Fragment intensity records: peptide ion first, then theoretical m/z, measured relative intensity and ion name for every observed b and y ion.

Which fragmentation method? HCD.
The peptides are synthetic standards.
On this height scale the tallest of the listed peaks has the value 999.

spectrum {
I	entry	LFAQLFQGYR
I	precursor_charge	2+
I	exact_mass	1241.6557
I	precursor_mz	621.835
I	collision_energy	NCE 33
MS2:
(175.12, 90) "y1"
(261.16, 609) "b2"
(332.20, 130) "b3"
(335.67, 10) "y5++"
(338.18, 30) "y2"
(395.20, 210) "y3"
(456.24, 30) "y7++"
(460.26, 110) "b4"
(491.76, 10) "y8++"
(523.26, 230) "y4"
(565.29, 10) "y9++"
(573.34, 30) "b5"
(670.33, 719) "y5"
(783.41, 659) "y6"
(911.47, 420) "y7"
(982.51, 999) "y8"
(1129.58, 140) "y9"
}

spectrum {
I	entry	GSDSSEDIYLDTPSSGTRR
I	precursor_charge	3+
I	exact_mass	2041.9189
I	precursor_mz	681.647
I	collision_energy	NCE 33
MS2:
(145.06, 180) "b2"
(175.12, 130) "y1"
(260.09, 80) "b3"
(347.12, 90) "b4"
(380.71, 110) "y7++"
(431.23, 999) "y8++"
(434.15, 10) "b5"
(488.74, 130) "y9++"
(545.29, 220) "y10++"
(626.82, 769) "y11++"
(683.36, 699) "y12++"
(740.87, 649) "y13++"
(760.41, 70) "y7"
(805.39, 470) "y14++"
(848.91, 739) "y15++"
(861.45, 210) "y8"
(892.43, 689) "y16++"
(949.94, 360) "y17++"
(976.48, 40) "y9"
(1089.56, 10) "y10"
(1252.63, 10) "y11"
}

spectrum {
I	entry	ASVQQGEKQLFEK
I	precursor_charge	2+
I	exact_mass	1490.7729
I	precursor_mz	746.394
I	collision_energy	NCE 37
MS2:
(147.11, 753) "y1"
(159.08, 424) "b2"
(258.14, 999) "b3"
(276.16, 588) "y2"
(386.20, 287) "b4"
(423.22, 753) "y3"
(478.74, 27) "b9++"
(489.77, 27) "y8++"
(514.26, 110) "b5"
(536.31, 465) "y4"
(553.80, 55) "y9++"
(571.28, 178) "b6"
(608.82, 383) "b11++"
(617.82, 68) "y10++"
(700.33, 68) "b7"
(710.88, 55) "y12++"
(792.46, 397) "y6"
(828.42, 68) "b8"
(921.50, 150) "y7"
(956.48, 219) "b9"
(978.53, 876) "y8"
(1069.56, 150) "b10"
(1106.58, 246) "y9"
(1216.63, 123) "b11"
(1234.64, 137) "y10"
(1333.71, 55) "y11"
}

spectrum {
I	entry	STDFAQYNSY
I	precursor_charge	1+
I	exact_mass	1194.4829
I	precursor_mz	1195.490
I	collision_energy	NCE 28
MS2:
(182.08, 10) "y1"
(189.09, 50) "b2"
(269.11, 130) "y2"
(304.11, 500) "b3"
(383.16, 130) "y3"
(451.18, 480) "b4"
(522.22, 999) "b5"
(546.22, 210) "y4"
(650.28, 709) "b6"
(674.28, 280) "y5"
(745.32, 90) "y6"
(813.34, 609) "b7"
(927.38, 110) "b8"
(1014.42, 170) "b9"
}

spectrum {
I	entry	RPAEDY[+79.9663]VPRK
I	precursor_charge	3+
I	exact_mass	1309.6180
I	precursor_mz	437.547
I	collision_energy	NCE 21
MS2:
(147.11, 60) "y1"
(200.64, 220) "y3++"
(227.62, 10) "b4++"
(250.17, 150) "y4++"
(254.16, 470) "b2"
(303.21, 20) "y2"
(325.20, 80) "b3"
(371.69, 340) "y5++"
(400.27, 999) "y3"
(406.65, 330) "b6++"
(429.20, 230) "y6++"
(454.24, 130) "b4"
(456.19, 50) "b7++"
(493.72, 30) "y7++"
(499.34, 80) "y4"
(529.24, 779) "y8++"
(569.27, 330) "b5"
(577.77, 80) "y9++"
(582.76, 230) "b9++"
(742.36, 60) "y5"
(812.30, 589) "b6"
(857.39, 70) "y6"
(911.37, 90) "b7"
}

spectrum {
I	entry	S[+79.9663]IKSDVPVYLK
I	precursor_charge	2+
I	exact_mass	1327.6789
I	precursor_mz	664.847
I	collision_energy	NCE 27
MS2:
(147.11, 200) "y1"
(260.20, 170) "y2"
(281.09, 50) "b2"
(404.19, 30) "b7++"
(423.26, 160) "y3"
(453.72, 20) "b8++"
(524.81, 490) "y9++"
(535.25, 30) "b9++"
(581.35, 210) "y10++"
(611.24, 30) "b5"
(619.38, 300) "y5"
(710.31, 60) "b6"
(718.45, 180) "y6"
(833.48, 160) "y7"
(906.43, 140) "b8"
(920.51, 999) "y8"
(1048.60, 50) "y9"
(1069.50, 90) "b9"
(1182.58, 40) "b10"
}